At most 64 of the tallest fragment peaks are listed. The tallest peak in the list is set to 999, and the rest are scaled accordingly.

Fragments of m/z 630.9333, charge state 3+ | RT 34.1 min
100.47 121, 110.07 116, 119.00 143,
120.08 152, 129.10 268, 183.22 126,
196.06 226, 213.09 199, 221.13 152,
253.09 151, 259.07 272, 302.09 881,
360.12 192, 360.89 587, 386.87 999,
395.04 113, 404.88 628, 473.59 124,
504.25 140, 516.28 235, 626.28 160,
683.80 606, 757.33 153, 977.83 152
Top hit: EM[Oxidation]TFDEDSKEM[Oxidation]GVANR (strong)
Calculated mass: 1889.7771 Da
Error: +0.5 ppm
Intensity explained: 31%
Cleavages seen: 5 of 15
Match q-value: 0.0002
Neutral mass: 1889.778 Da
Fragment annotation: {"y12^2+": 683.80, "b2-H2O": 259.07, "y5": 516.28, "b2-CH4SO": 213.09, "b3-H2O": 360.12, "y11^2+": 626.28, "y13^2+": 757.33, "imm(F)": 120.08, "y9^2+": 504.25}

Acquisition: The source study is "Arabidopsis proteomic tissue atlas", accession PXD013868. organism=Arabidopsis thaliana. Sample conditions: strain: Columbia-0; genotype: wild type. Protease: trypsin. The peptide ions were fragmented by HCD; the mass spectrometer was Q Exactive HF.